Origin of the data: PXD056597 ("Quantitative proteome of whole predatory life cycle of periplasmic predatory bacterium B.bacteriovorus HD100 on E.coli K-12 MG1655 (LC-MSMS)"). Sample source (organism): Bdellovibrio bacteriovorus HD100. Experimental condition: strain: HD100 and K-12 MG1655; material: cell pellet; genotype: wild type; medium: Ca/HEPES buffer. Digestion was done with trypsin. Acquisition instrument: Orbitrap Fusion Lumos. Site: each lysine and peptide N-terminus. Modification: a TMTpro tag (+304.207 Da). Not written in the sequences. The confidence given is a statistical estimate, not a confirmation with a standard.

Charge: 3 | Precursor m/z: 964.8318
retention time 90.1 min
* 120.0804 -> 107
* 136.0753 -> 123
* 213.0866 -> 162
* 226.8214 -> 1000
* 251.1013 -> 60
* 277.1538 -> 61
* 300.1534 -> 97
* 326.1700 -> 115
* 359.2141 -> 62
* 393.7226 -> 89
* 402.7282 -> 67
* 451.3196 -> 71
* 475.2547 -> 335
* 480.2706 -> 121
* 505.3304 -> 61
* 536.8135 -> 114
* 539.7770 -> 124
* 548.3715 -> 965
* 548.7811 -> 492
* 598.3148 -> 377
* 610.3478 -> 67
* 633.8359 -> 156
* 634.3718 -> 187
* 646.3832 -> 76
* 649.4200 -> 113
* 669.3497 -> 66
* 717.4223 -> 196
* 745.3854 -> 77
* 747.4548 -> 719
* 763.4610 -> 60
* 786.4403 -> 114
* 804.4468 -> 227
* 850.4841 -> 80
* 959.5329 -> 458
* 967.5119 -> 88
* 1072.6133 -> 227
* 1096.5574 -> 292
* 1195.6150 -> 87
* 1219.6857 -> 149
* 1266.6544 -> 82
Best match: TVELPDLFIGEMDYDSNTPK (firm)
Formula: C117[13C]14H204N24[15N]4O42S
Calculated monoisotopic mass: 2891.4760 Da
Matched intensity: 44%
Cleavages seen: 10 of 19
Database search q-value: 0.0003
Measured neutral mass: 2891.474 Da
Order taken from the database: T1-V2, P5-D6, I9-S16
Interpreted peaks: 120.0804 immonium F | 136.0753 immonium Y | 213.0866 internal-PD | 300.1534 internal-IGE | 326.1700 internal-LPD | 451.3196 y1 | 505.3304 b2 | 548.3715 y2 | 634.3718 b3 | 649.4200 y3 | 747.4548 b4 | 763.4610 y4 | 959.5329 b6 | 1072.6133 b7 | 1219.6857 b8